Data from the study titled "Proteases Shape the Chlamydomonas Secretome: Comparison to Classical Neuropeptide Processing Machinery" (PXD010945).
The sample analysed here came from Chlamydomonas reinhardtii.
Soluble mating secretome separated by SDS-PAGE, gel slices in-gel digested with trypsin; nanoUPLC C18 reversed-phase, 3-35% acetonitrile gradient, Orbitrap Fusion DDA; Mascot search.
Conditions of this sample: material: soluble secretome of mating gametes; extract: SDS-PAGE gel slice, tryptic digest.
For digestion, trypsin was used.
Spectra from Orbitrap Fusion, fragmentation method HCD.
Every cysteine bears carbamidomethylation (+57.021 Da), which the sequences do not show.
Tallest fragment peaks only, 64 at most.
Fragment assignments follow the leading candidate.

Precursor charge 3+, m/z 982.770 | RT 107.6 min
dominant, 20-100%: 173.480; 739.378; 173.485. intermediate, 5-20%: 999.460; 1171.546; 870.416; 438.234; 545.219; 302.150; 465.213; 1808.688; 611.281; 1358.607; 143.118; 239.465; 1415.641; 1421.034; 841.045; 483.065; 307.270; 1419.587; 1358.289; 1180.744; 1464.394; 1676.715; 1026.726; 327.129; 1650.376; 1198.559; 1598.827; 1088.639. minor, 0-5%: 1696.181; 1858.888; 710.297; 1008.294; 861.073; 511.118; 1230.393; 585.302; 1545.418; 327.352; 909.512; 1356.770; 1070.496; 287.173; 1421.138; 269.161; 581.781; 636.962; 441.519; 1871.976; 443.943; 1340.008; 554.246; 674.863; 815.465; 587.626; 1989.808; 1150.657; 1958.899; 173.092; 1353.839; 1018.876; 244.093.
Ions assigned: 143.118: a2, 244.093: int(GGE), 302.150: int(PGF), 438.234: y3, 465.213: int(PGFY), 585.302: y4, 739.378: y6, 870.416: y7, 999.460: y8, 1070.496: y9, 1171.546: y10, 1419.587: b13
ID: GIVDGCNDSDCILLGGETAEMPGFYQK, good, 90%
Monoisotopic mass: 2945.2881 Da | Matched intensity: 26% | Bond coverage: 8 of 26 | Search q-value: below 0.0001 | Protein: Phosphoribosylformylglycinamidine cyclo-ligase (CHLRE_07g318750v5, A8I6R4) | Species: Chlamydomonas reinhardtii | Order not fixed by the main ion series: G1-L13, L14-E17, P22-G23, Y25-K27